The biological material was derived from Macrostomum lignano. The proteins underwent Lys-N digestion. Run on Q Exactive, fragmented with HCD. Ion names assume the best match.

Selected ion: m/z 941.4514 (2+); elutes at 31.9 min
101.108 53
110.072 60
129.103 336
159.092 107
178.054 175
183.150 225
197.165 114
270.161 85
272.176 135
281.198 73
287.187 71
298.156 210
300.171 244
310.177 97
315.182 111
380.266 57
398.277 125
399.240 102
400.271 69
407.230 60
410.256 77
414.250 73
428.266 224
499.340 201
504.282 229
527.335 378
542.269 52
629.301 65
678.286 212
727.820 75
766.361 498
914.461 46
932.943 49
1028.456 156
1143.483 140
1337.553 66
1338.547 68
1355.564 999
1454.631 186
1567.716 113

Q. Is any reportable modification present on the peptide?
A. Modifications to report: none.

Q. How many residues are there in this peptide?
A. The peptide is 15 residues long.

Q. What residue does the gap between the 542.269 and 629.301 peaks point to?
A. They sit 87.032 apart, and that matches serine (S) (residue mass 87.032).

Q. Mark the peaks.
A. 542.269 y4 | 629.301 y5 +S | 766.361 y6 +H | 1028.456 y8 +FD | 1143.483 y9 +D | 1355.564 y11 +PD | 678.286 y11^2+ | 1454.631 y12 +V | 727.820 y12^2+ | 1567.716 y13 +I | 315.182 b2 +KW | 428.266 b3 +I | 527.335 b4 +V | 1337.553 y11-H2O | 1338.547 y11-NH3 | 298.156 b2-NH3 | 410.256 b3-H2O | 101.108 a1 | 287.187 a2 | 400.271 a3 | 499.340 a4 | 932.943 precursor-NH3^2+ | 272.176 WI-CO internal | 300.171 WI internal | 399.240 WIV internal | 110.072 H immonium | 159.092 W immonium

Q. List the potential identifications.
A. KWIVPDDFDHSHRET [0.99]

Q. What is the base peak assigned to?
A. At m/z 1355.564 the ion is y11, which denotes the last 11 residues (PDDFDHSHRET), charge 1+.

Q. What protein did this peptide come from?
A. Reticulocalbin-3 (A0A1I8IIN6), residues 328 to 342 (other genes whose proteins hold it: 2).